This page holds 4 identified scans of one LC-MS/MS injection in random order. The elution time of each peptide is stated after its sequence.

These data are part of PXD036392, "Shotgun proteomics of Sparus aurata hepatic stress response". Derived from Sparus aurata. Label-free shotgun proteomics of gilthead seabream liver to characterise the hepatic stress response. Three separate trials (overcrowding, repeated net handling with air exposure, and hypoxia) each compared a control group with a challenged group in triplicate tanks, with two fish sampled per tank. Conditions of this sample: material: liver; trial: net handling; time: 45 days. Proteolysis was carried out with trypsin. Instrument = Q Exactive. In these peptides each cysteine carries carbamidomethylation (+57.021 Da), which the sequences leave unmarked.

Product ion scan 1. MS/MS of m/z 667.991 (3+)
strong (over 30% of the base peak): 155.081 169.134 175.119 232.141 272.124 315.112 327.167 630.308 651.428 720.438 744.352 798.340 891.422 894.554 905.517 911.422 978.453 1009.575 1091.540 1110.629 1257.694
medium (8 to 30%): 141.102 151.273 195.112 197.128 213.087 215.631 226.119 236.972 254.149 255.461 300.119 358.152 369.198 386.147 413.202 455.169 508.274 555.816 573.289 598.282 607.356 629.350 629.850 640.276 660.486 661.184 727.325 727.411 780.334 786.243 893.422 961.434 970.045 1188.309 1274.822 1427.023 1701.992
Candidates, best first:
1. APGCPDLSILSFNGGFHGR (99%)
Identified fragments:
a_2	141.102
y_1	175.119
b_3	226.119
y_2	232.141
internal-PGC	315.112
a_4	358.152
y_3	369.198
b_4	386.147
internal-PDLS	413.202
y_5	573.289
y_6	630.308
internal-PGCPDL	640.276
y_7-NH3	727.325
y_7	744.352
b_8-H2O	780.334
b_8	798.340
y_8	891.422
b_9-H2O	893.422
b_9	911.422
y_9-NH3	961.434
y_9	978.453
y_10	1091.540
Eluted at 111.5 min

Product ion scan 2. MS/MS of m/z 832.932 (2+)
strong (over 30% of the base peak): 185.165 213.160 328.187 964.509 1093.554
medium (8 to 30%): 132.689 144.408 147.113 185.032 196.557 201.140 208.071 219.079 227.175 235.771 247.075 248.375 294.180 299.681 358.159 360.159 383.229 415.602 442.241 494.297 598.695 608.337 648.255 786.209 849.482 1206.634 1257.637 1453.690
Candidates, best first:
1. LVDMLEDIQNSLFK (99%)
Identified fragments:
y_1	147.113
a_2	185.165
b_2	213.160
internal-DM-CO	219.079
internal-DM	247.075
y_2	294.180
b_3	328.187
internal-LED	358.159
internal-DML	360.159
y_4	494.297
y_5	608.337
y_7	849.482
y_8	964.509
y_9	1093.554
y_10	1206.634
Eluted at 145.9 min

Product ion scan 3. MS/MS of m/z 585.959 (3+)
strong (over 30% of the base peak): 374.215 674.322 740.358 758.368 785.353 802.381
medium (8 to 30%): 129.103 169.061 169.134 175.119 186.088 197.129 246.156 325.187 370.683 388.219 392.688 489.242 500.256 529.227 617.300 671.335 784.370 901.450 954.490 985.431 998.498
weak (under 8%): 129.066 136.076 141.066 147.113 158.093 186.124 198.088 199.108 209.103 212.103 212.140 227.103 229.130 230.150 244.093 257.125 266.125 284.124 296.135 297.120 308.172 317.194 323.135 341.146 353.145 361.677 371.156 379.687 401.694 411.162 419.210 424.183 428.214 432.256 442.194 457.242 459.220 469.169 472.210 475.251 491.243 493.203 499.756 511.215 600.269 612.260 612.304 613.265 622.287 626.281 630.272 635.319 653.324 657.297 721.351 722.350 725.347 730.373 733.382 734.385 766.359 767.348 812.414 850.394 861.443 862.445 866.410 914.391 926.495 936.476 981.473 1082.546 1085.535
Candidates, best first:
1. KTPEGSASPVQGQDGAAR (99%)
Identified fragments:
internal-GA	129.066
y_1-NH3	158.093
internal-PV-CO	169.134
y_1	175.119
internal-QG	186.088
internal-PV	197.129
internal-TP	199.108
b_2-H2O	212.140
internal-PE	227.103
y_2-NH3	229.130
b_2	230.150
internal-QD	244.093
y_2	246.156
internal-PEG	284.124
y_3	317.194
internal-PVQ	325.187
b_8-H2O^2	370.683
internal-PEGS	371.156
y_4	374.215
b_8^2	379.687
y_8-H2O^2	392.688
y_8^2	401.694
b_9-H2O^2	419.210
b_9^2	428.214
internal-PEGSA	442.194
y_5-NH3	472.210
y_5	489.242
y_10-NH3^2	491.243
y_10^2	499.756
internal-PEGSAS	529.227
y_6-NH3	600.269
y_6	617.300
b_7-H2O	653.324
y_7-NH3	657.297
b_7	671.335
y_7	674.322
a_8	730.373
b_8-H2O	740.358
b_8	758.368
y_8-H2O	784.370
y_8-NH3	785.353
y_8	802.381
y_9	901.450
a_10	926.495
b_10-H2O	936.476
b_10	954.490
y_10-NH3	981.473
y_10	998.498
b_11	1082.546
y_11	1085.535
Eluted at 19.9 min

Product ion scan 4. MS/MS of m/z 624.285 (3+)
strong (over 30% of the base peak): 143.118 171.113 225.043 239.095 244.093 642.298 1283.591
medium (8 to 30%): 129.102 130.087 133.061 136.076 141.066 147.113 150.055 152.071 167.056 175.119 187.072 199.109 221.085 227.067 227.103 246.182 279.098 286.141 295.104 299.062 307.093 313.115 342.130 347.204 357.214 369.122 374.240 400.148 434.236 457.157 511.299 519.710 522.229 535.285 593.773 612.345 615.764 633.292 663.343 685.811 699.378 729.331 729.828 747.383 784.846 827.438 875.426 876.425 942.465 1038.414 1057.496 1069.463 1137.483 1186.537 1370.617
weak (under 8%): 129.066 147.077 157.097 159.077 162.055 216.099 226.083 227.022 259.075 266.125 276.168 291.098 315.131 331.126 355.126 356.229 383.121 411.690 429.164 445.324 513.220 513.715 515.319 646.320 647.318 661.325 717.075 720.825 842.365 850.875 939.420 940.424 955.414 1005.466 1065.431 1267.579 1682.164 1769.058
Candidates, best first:
1. VADQSSPEDDQSTHQVK (99%)
Identified fragments:
y_1-H2O	129.102
y_1-NH3	130.087
a_2	143.118
y_1	147.113
b_2	171.113
y_2	246.182
b_3	286.141
internal-DQS-H2O	313.115
internal-ADQ	315.131
internal-DQS	331.126
internal-PED	342.130
y_3-H2O	356.229
y_3-NH3	357.214
y_3	374.240
internal-SPED	429.164
internal-PEDD	457.157
y_4	511.299
y_10^2	593.773
y_5	612.345
y_11-H2O^2	633.292
y_11^2	642.298
y_12^2	685.811
y_6	699.378
y_13-NH3^2	720.825
y_13^2	729.331
y_13^2 isotope	729.828
y_14-NH3^2	784.846
y_7	827.438
y_15-NH3^2	842.365
y_15^2	850.875
y_8	942.465
y_9	1057.496
y_10	1186.537
y_11	1283.591
y_12	1370.617
Eluted at 19.4 min